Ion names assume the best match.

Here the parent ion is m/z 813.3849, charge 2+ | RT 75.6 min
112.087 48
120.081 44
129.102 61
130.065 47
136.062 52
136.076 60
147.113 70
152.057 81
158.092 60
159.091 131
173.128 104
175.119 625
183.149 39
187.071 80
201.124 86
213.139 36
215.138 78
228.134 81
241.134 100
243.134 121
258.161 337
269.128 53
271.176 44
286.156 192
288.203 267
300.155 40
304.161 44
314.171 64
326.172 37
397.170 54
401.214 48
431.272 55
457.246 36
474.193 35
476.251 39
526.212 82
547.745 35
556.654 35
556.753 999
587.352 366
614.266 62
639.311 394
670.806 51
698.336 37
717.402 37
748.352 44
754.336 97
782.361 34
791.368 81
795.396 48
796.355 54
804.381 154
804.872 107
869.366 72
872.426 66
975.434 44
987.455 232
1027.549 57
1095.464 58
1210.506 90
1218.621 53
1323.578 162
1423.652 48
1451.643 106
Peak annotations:
  112.087 immonium R-NH3
  136.076 immonium Y
  158.092 y1-NH3
  159.091 immonium W
  175.119 y1
  258.161 a2
  286.156 b2
  304.161 y2
  474.193 int. DSRD
  476.251 y4
  547.745 y9-H2O++
  556.753 y9++
  614.266 y10++
  639.311 y5
  670.806 y11++
  754.336 y6
  804.381 p-H2O++
  804.872 p-NH3++
  869.366 y7
  872.426 b7
  987.455 b8
  1095.464 y9-NH3
  1210.506 y10-NH3
  1323.578 y11-NH3
  1423.652 a12
  1451.643 b12
First choice: WVIDSRDDYATER (very high, 99%)
Theoretical neutral mass: 1624.7481 Da
Precursor error: +4.4 ppm
Explained intensity: 61%
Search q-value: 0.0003

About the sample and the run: The study's record names Caenorhabditis elegans and Homo sapiens. Protease for the digest: trypsin. Instrument = Q Exactive HF; fragmentation = HCD.